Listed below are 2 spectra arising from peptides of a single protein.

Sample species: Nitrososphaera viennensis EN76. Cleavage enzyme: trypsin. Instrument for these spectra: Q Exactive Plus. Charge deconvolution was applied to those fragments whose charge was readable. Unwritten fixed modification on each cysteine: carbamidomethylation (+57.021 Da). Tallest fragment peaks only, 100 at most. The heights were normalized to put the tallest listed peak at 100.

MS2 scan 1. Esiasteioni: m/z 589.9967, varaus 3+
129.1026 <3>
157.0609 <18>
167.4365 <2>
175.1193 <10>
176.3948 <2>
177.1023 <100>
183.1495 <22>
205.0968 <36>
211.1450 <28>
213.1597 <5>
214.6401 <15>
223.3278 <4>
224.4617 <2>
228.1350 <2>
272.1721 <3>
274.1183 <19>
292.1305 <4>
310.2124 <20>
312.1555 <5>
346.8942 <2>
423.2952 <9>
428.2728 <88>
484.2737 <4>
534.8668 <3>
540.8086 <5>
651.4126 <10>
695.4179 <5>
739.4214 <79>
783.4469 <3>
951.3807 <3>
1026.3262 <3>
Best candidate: GFSSPLVIIDPVDPRR - 99%
What each peak is:
mz,ion
175.1193,y1
428.2728,y3
214.6401,y3^2+
739.4214,y6
484.2737,y8^2+
540.8086,y9^2+
695.4179,y12^2+
205.0968,b2
292.1305,b3
274.1183,b3-H2O
783.4469,b8-H2O
177.1023,a2
183.1495,int PL-CO
211.1450,int PL
213.1597,int LV
310.2124,int PLV
312.1555,int DPV
423.2952,int PLVI
651.4126,int PLVIID

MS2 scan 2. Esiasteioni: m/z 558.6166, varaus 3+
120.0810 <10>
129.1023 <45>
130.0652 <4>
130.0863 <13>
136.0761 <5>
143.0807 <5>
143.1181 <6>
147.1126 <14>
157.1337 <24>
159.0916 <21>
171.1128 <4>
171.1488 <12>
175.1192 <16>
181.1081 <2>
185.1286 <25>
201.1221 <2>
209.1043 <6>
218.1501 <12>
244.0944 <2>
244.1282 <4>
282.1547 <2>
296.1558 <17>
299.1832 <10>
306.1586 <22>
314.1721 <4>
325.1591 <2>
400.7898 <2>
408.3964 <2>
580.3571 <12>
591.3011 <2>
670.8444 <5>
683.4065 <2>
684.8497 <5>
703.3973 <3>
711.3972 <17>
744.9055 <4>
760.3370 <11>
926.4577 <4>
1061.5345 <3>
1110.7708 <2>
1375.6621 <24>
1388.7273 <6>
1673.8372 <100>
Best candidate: AARPLAMWADREMR - 99%
What each peak is:
mz,ion
175.1192,y1
306.1586,y2
591.3011,y4
296.1558,y4^2+
1375.6621,y11
143.0807,b2
299.1832,b3
580.3571,b6
711.3972,b7
684.8497,b12^2+
760.3370,y6-NH3
282.1547,b3-NH3
683.4065,a7
1673.8372,prec
159.0916,immonium W

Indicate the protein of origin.
CCA-adding enzyme (cca, A0A060HNR9).

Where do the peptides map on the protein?
GFSSPLVIIDPVDPRR (224-239), AARPLAMWADREMR (368-381).

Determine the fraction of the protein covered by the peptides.
Coverage 7% (30/449 residues).